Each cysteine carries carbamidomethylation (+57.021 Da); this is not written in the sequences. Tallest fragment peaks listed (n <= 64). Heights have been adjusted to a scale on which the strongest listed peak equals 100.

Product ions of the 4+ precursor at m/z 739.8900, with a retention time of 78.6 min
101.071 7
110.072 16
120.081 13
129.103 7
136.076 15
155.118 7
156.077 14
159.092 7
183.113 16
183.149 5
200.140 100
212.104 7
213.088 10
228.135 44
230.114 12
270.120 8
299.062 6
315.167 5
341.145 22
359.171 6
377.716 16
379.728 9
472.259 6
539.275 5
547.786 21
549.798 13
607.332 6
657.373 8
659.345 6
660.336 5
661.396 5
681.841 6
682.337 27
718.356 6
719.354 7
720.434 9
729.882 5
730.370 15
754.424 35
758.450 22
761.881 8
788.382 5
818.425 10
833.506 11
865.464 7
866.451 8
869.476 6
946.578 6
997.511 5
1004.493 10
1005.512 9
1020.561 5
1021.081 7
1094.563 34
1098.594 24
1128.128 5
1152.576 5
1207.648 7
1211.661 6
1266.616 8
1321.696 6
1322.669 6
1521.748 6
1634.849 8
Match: NLSSDDANVLVWHALLLPDQPPYHLK picked at isotope +1
Match confidence: 85%
Molecular formula: C136H207N35O39; Intensity explained: 49%; Source protein: Ubiquitin/ISG15-conjugating enzyme E2 L6 (UBE2L6, O14933); Neutral mass: 2955.531 Da (M+1 peak); Stretches of unproven order: N1-L2, S4-L16, D19-Q20, P22-K26
Fragment annotation:
y5 657.373
y6 754.424
y6(2+) 377.716
y8 997.511
y9 1094.563
y9(2+) 547.786
y10 1207.648
b2 228.135
b3 315.167
y1-H2O 129.103
y7-NH3 865.464
y9-NH3(2+) 539.275
y21-NH3(2+) 1211.661
a2 200.140
int PD 213.088
int PDQ 341.145
Imm-Q 101.071
Imm-H 110.072
Imm-Y 136.076
Imm-W 159.092

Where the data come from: This one is from Homo sapiens. Conditions of this sample: strain: Jurkat; extract: K-GG peptide immunoprecipitation; method: SILAC triple labelling (light/medium/heavy), basic reversed-phase fractionation; fraction: basic reversed-phase fraction 4. The sample was digested using trypsin. These are HCD spectra.